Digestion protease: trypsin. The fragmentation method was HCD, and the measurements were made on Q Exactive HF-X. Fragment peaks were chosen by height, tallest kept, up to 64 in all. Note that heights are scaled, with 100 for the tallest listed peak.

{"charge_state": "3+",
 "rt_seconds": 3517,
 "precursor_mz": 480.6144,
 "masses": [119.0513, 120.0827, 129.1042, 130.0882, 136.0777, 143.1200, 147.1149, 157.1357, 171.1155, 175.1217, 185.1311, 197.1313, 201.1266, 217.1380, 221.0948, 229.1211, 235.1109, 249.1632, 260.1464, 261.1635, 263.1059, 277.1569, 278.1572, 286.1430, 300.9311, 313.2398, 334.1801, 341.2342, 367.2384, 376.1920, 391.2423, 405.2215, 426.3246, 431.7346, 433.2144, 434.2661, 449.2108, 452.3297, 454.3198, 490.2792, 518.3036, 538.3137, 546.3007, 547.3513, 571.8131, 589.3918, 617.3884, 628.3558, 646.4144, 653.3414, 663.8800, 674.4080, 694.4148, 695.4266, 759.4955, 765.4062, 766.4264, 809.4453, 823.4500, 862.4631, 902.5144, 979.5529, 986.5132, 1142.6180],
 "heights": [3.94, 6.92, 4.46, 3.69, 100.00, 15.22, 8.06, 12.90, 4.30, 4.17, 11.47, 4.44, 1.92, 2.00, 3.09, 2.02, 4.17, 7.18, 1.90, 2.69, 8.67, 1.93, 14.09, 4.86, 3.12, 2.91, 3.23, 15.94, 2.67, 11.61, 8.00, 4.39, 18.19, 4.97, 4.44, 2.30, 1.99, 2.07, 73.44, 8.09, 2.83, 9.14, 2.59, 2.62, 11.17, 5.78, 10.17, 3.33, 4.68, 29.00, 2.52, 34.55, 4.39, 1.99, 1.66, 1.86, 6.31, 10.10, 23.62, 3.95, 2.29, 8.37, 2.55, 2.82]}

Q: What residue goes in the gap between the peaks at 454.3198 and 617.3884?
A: The residue matching the gap of 163.0686 is tyrosine (Y), residue mass 163.0633.

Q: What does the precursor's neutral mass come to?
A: Result 1438.821 Da; calc: (m/z − 1.00728) × 3.

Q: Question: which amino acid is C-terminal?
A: K = lysine.

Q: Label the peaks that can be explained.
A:
147.1149 y1 +K
278.1572 y2 +M
391.2423 y3 +L
538.3137 y4 +F
653.3414 y5 +D
766.4264 y6 +I
823.4500 y7 +G
986.5132 y8 +Y
341.2342 b3 +RIA
454.3198 b4 +L
617.3884 b5 +Y
674.4080 b6 +G
902.5144 b8 +ID
129.1042 y1-H2O
130.0882 y1-NH3
260.1464 y2-H2O
313.2398 a3
426.3246 a4
589.3918 a5
646.4144 a6
143.1200 int(GI-CO)
157.1357 int(IA-CO)
171.1155 int(GI)
185.1311 int(IA)
201.1266 int(ID-CO)
221.0948 int(YG)
229.1211 int(ID)
235.1109 int(DF-CO)
249.1632 int(LY-CO)
261.1635 int(FL)
263.1059 int(DF)
277.1569 int(LY)
286.1430 int(GID)
334.1801 int(LYG)
376.1920 int(IDF)
405.2215 int(ALYG)
433.2144 int(GIDF)
449.2108 int(YGID)
120.0827 F immonium
136.0777 Y immonium

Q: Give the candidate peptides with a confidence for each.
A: RIALYGIDFLMK
Confidence: high, 99%
Alternatives: nothing close

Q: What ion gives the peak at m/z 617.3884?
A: Assignment for m/z 617.3884: b5, i.e. the first 5 residues (RIALY), charge 1+.